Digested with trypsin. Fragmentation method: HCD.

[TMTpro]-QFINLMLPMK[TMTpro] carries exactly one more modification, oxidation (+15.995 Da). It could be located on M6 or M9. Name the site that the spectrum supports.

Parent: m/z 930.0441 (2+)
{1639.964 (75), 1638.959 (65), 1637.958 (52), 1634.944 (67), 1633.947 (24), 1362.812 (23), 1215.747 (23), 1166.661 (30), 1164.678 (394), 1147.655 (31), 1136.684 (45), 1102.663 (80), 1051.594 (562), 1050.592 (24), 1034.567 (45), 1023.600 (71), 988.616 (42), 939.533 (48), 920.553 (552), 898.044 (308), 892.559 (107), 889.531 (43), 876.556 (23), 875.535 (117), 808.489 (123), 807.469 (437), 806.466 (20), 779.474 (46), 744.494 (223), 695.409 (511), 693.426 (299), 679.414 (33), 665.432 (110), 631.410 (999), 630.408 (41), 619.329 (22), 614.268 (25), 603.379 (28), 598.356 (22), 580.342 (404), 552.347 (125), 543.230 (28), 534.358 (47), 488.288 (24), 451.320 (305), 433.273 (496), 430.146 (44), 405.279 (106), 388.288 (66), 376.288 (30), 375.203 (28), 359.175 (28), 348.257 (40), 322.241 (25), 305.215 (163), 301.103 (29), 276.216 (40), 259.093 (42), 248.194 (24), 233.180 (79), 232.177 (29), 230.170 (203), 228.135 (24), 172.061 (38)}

The modification sits at M9, so the peptide is [TMTpro]-QFINLMLPM[Oxidation]K[TMTpro]. Agreement with y3 at 695.409, b6 at 1051.594 and b7 at 1164.678 is found for M9 but not for M6.

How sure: very high, 99%
Interpreted peaks: internal IN = 228.135, whole tag = 305.215, internal NLM = 359.175, internal FIN = 375.203, a1 = 405.279, b1 = 433.273, y1 = 451.320, internal FINL = 488.288, y2-CH4SO = 534.358, a2 = 552.347, b2 = 580.342, y2 = 598.356, y3-CH4SO = 631.410, a3 = 665.432, b3 = 693.426, y3 = 695.409, y4-CH4SO = 744.494, a4 = 779.474, b4 = 807.469, y4 = 808.489, y5-CH4SO = 875.535, a5 = 892.559, precursor-CH4SO++ = 898.044, b5 = 920.553, y5 = 939.533, y6-CH4SO = 988.616, a6 = 1023.600, b6-NH3 = 1034.567, b6 = 1051.594, y7-CH4SO = 1102.663, a7 = 1136.684, b7-NH3 = 1147.655, b7 = 1164.678, y7 = 1166.661, y8-CH4SO = 1215.747, y9-CH4SO = 1362.812